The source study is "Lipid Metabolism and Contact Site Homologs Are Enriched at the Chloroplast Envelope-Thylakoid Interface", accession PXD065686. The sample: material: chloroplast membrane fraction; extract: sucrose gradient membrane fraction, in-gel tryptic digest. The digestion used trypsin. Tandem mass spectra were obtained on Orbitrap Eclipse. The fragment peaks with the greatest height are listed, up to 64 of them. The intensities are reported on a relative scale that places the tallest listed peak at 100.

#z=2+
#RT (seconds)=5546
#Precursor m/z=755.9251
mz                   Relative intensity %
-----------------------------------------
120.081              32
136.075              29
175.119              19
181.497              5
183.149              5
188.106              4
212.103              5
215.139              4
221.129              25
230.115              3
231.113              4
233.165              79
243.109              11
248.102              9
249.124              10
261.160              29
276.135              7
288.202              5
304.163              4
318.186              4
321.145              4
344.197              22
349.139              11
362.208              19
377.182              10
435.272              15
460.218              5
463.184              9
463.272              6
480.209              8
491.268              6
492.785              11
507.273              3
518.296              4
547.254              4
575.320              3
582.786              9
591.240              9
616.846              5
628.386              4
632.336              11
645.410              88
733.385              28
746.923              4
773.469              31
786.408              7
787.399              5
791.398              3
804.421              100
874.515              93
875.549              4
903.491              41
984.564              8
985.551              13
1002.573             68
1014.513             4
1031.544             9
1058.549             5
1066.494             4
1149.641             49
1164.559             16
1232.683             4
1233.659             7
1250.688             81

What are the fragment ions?
874.515 y7; 645.410 y5; 1250.688 y10; 233.165 a2; 1002.573 y8; 1149.641 y9; 120.081 imm F; 773.469 y6; 261.160 b2; 221.129 int(TF-CO); 344.197 b3-H2O; 362.208 b3; 175.119 y1; 435.272 y3; 985.551 y8-NH3; 492.785 y8-H2O^2; 249.124 int(TF); 377.182 int(TFQ); 984.564 y8-H2O; 276.135 int(FQ); 1233.659 y10-NH3; 491.268 b4-H2O; 616.846 y10-H2O^2; 212.103 int(QT-H2O); 288.202 y2; 215.139 int(IT); 628.386 y5-NH3; 746.923 parent-H2O^2; 1232.683 y10-H2O; 231.113 int(TF-H2O); 575.320 y9^2; 230.115 int(QT)

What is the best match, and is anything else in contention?
FITFQTQPIFIR
Reliability: 99%

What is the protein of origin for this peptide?
DNA-directed RNA polymerase subunit beta'' (rpoC2, P12227, Pisum sativum), residues 71 to 82 (not unique: other genes encoding it, 1).

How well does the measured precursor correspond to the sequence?
The calculated m/z equals 755.9245; accordingly, the error equals +0.8 ppm.